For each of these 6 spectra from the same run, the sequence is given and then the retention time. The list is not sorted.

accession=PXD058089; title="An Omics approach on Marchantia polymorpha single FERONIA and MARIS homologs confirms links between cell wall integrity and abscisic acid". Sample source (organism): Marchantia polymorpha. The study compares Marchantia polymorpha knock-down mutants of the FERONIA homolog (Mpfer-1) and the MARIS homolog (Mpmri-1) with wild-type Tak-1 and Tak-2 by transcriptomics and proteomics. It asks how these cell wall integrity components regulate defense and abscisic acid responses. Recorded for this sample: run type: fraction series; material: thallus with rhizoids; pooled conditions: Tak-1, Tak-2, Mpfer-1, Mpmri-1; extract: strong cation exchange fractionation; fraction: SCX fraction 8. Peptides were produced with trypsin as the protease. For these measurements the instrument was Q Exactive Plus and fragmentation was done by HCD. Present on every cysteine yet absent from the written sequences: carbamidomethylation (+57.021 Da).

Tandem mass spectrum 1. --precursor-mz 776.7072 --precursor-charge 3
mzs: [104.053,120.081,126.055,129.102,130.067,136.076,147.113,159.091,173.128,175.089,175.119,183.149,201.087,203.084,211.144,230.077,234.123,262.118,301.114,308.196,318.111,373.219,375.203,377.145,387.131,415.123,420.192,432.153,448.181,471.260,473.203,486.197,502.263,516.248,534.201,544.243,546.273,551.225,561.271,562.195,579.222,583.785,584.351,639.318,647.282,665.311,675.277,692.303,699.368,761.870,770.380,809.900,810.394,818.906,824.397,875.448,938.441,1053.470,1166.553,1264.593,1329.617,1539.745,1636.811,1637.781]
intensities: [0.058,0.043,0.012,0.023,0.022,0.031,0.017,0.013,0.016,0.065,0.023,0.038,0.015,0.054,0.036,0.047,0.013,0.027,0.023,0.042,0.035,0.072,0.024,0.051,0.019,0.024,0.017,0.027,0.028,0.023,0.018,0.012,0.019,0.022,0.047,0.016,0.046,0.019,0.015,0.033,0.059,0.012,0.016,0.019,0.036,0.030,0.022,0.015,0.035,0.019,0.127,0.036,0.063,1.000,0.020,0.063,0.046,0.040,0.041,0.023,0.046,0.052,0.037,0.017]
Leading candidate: MADNFLPPIYLDNGQHEPTR (confidence 0.99)
Marked peaks: 104.053: Imm-M, 120.081: Imm-F, 136.076: Imm-Y, 175.089: a(2), 175.119: y(1), 183.149: int(LP-CO), 203.084: b(2), 211.144: int(LP), 230.077: int(DN), 234.123: int(NF-CO), 262.118: int(NF), 301.114: int(ADN), 308.196: int(LPP), 318.111: b(3), 373.219: y(3), 375.203: int(NFL), 377.145: int(DNF), 415.123: b(4)-NH3, 432.153: b(4), 448.181: int(ADNF), 471.260: int(PPIY), 502.263: y(4), 551.225: a(5), 562.195: b(5)-NH3, 579.222: b(5), 583.785: y(10)++, 639.318: y(5), 665.311: y(11)++, 675.277: b(6)-NH3, 692.303: b(6), 699.368: int(PPIYLD), 761.870: y(13)-NH3++, 770.380: y(13)++, 809.900: y(14)-H2O++, 810.394: y(14)-NH3++, 818.906: y(14)++, 824.397: y(7), 875.448: y(15)++, 938.441: y(8), 1053.470: y(9), 1166.553: y(10), 1329.617: y(11), 1539.745: y(13), 1636.811: y(14)
Retention time: 83.0 min

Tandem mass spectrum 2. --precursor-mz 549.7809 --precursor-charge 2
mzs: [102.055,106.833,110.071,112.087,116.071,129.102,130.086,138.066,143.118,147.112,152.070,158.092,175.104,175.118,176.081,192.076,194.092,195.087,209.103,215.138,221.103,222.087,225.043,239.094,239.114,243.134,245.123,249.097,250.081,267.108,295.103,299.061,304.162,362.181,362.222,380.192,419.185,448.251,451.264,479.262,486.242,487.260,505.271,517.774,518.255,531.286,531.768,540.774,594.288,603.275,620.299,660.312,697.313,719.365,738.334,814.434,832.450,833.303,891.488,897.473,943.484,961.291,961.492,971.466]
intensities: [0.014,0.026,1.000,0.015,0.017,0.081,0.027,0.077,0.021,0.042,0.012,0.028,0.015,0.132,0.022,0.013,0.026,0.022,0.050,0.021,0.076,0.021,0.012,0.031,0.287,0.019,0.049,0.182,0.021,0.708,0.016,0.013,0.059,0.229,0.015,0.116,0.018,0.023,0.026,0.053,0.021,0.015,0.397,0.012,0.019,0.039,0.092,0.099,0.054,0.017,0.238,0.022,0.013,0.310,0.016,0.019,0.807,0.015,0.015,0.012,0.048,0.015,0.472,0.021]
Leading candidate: HELVN(deam)GSVSR (confidence 0.99)
Marked peaks: 102.055: Imm-E, 110.071: Imm-H, 112.087: Imm-R-NH3, 158.092: y(1)-NH3, 175.118: y(1), 215.138: int(EL-CO), 239.114: a(2), 243.134: int(EL), 245.123: y(2)-NH3, 249.097: b(2)-H2O, 267.108: b(2), 362.181: b(3)-H2O, 380.192: b(3), 448.251: y(4), 451.264: a(4), 479.262: b(4), 487.260: y(5)-H2O, 505.271: y(5), 540.774: parent-H2O++, 594.288: b(5), 603.275: y(6)-NH3, 620.299: y(6), 719.365: y(7), 738.334: b(7), 814.434: y(8)-H2O, 832.450: y(8), 943.484: y(9)-H2O, 961.492: y(9)
Retention time: 25.3 min

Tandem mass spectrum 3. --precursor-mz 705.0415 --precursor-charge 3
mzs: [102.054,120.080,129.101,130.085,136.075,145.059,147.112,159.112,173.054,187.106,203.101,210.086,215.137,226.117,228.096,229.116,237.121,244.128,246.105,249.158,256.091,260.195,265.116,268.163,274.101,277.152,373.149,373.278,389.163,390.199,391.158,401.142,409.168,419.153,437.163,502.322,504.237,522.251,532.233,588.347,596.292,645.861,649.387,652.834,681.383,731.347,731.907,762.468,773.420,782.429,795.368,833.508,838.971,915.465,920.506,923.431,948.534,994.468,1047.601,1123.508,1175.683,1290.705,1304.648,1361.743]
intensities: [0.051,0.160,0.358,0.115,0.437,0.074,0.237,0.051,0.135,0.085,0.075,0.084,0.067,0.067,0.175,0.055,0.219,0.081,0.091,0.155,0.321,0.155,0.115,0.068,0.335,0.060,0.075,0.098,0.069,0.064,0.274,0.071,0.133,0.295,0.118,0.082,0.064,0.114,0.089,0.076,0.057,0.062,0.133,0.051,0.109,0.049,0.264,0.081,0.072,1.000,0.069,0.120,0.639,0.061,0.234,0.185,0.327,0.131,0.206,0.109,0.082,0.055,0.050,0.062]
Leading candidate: N(deam)GTYITTADKVDALFELLK (confidence 0.98)
Marked peaks: 102.054: Imm-E, 120.080: Imm-F, 129.101: y(1)-H2O, 130.085: y(1)-NH3, 136.075: Imm-Y, 145.059: a(2), 147.112: y(1), 173.054: b(2), 203.101: int(TT), 215.137: int(IT), 237.121: int(TY-CO), 244.128: int(DK), 246.105: a(3), 249.158: int(YI-CO), 256.091: b(3)-H2O, 260.195: y(2), 265.116: int(TY), 274.101: b(3), 277.152: int(YI), 373.278: y(3), 389.163: int(TTAD), 390.199: int(LFE), 409.168: a(4), 419.153: b(4)-H2O, 437.163: b(4), 502.322: y(4), 532.233: b(5)-H2O, 588.347: y(10)++, 645.861: y(11)++, 649.387: y(5), 681.383: y(12)++, 731.907: y(13)++, 762.468: y(6), 773.420: y(14)-H2O++, 782.429: y(14)++, 833.508: y(7), 838.971: y(15)++, 920.506: y(16)++, 948.534: y(8), 1047.601: y(9)
Retention time: 98.1 min

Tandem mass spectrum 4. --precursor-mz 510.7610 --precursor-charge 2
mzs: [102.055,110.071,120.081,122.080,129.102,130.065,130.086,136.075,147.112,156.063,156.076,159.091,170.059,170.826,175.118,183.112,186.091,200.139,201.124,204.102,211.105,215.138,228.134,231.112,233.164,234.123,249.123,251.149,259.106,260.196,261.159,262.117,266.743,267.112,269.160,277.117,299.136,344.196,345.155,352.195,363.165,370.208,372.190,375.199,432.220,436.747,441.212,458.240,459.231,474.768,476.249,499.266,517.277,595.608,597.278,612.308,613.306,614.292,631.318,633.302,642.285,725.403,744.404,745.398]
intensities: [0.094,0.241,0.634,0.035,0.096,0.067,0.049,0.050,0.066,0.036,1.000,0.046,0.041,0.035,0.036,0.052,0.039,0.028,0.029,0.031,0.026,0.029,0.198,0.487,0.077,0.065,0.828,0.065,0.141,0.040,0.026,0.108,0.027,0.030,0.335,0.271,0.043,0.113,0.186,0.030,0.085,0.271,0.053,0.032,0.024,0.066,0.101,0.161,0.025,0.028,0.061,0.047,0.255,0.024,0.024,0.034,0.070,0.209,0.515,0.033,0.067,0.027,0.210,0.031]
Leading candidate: EFINFTLH (confidence 0.99)
Marked peaks: 102.055: a(1), 110.071: Imm-H, 120.081: Imm-F, 156.076: y(1), 200.139: int(IN-CO), 215.138: int(TL), 228.134: int(IN), 233.164: int(FI-CO), 234.123: int(NF-CO), 249.123: a(2), 251.149: y(2)-H2O, 259.106: b(2)-H2O, 261.159: int(FI), 262.117: int(NF), 269.160: y(2), 277.117: b(2), 345.155: int(NFT-H2O), 352.195: y(3)-H2O, 363.165: int(NFT), 370.208: y(3), 372.190: b(3)-H2O, 375.199: int(FIN), 476.249: int(INFT), 499.266: y(4)-H2O, 517.277: y(4), 613.306: y(5)-H2O, 614.292: y(5)-NH3, 631.318: y(5), 633.302: b(5)-H2O, 744.404: y(6)
Retention time: 81.9 min

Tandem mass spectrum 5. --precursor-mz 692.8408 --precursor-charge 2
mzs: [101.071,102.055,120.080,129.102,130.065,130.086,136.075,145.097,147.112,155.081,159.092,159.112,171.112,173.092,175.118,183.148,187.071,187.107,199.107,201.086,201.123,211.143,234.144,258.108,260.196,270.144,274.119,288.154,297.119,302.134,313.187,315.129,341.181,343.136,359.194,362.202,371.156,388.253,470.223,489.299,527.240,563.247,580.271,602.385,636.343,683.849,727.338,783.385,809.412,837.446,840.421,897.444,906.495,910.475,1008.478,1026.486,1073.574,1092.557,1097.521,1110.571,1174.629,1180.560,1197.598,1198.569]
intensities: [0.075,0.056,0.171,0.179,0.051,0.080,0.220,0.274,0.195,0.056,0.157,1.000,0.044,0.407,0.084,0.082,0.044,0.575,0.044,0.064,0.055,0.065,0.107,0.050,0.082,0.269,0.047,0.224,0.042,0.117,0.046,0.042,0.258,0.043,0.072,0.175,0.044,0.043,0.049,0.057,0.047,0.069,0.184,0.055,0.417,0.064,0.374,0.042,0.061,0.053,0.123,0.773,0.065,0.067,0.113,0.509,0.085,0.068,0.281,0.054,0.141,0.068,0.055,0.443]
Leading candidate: SVTAEGLFW(diox)GASK (confidence 0.90)
Marked peaks: 102.055: Imm-E, 120.080: Imm-F, 129.102: y(1)-H2O, 130.086: y(1)-NH3, 145.097: int(TA-CO), 147.112: y(1), 155.081: int(TA-H2O), 159.092: Imm-W, 159.112: a(2), 171.112: int(GL), 173.092: int(TA), 187.071: int(EG), 187.107: b(2), 201.086: int(AE), 201.123: int(VT), 234.144: y(2), 258.108: int(AEG), 270.144: b(3)-H2O, 288.154: b(3), 302.134: int(TAE), 341.181: b(4)-H2O, 359.194: b(4), 362.202: y(4), 470.223: b(5)-H2O, 527.240: b(6)-H2O, 563.247: y(5)-NH3, 580.271: y(5), 727.338: y(6), 840.421: y(7), 897.444: y(8), 1008.478: y(9)-H2O, 1026.486: y(9), 1097.521: y(10), 1180.560: y(11)-H2O, 1198.569: y(11)
Retention time: 77.9 min

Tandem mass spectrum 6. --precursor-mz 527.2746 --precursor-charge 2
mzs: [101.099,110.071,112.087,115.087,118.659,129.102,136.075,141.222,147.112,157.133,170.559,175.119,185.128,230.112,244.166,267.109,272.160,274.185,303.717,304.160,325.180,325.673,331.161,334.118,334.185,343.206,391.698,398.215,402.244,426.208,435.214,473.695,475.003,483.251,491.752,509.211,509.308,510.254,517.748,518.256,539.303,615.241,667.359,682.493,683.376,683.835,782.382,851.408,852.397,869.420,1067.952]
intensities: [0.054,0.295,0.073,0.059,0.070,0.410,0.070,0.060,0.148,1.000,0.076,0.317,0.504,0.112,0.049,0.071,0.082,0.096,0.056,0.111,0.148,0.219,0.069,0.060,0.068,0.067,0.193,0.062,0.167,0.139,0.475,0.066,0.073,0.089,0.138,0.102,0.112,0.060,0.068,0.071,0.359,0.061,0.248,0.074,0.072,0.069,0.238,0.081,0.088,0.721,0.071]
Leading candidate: ALSN(deam)QHQVR (confidence 0.99)
Marked peaks: 110.071: Imm-H, 112.087: Imm-R-NH3, 157.133: a(2), 175.119: y(1), 185.128: b(2), 244.166: a(3), 272.160: b(3), 274.185: y(2), 325.673: y(5)-NH3++, 334.185: y(5)++, 391.698: y(6)++, 402.244: y(3), 426.208: y(7)-H2O++, 435.214: y(7)++, 491.752: y(8)++, 509.211: int(N(deam)QHQ), 539.303: y(4), 667.359: y(5), 782.382: y(6), 851.408: y(7)-H2O, 852.397: y(7)-NH3, 869.420: y(7)
Retention time: 15.8 min